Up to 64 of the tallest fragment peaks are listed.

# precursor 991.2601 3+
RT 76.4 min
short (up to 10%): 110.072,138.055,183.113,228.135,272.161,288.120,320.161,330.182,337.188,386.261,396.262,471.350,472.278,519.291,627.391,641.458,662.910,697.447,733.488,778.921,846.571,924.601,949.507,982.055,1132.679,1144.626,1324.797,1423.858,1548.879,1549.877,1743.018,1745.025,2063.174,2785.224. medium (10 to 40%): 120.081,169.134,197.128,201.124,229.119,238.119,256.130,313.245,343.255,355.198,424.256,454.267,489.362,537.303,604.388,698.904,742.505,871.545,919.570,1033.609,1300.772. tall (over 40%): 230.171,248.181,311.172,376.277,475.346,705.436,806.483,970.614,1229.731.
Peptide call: VETGILK[TMT6plex]PGTVVTFAPVNLTTEVK[TMT6plex]
Confidence in the match: confident
Modifications: a TMT 6/10/11-plex tag on K7 and a TMT 6/10/11-plex tag on K24
Precursor error: +5.8 ppm
Bond coverage: 14 of 23
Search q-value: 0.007
Stretches of unproven order: V1-E2, T3-K7, P8-V11, T13-F14
Peak labels:
mz,ion
376.277,y1
475.346,y2
604.388,y3
705.436,y4
806.483,y5
919.570,y6
1033.609,y7
1132.679,y8
1229.731,y9
1300.772,y10
1548.879,y12
229.119,b2
970.614,b7
1324.797,b11
662.910,b11^2
1743.018,b15
201.124,a2
169.134,int. PV-CO
197.128,int. PV
228.135,int. NL
238.119,int. PGT-H2O
256.130,int. PGT
272.161,int. TGI
288.120,int. ETG
311.172,int. PVN
320.161,int. TFA
355.198,int. PGTV
424.256,int. PVNL
454.267,int. PGTVV
471.350,int. LK[TMT6plex]
641.458,int. GILK[TMT6plex]
120.081,imm(F)
230.171,cleaved tag
1549.877,y12 13C

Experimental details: Organism(s): Oreochromis niloticus niloticus. The sample: fraction: 5. Digestion of the proteins employed trypsin. MS instrument: Q Exactive | fragmentation: HCD.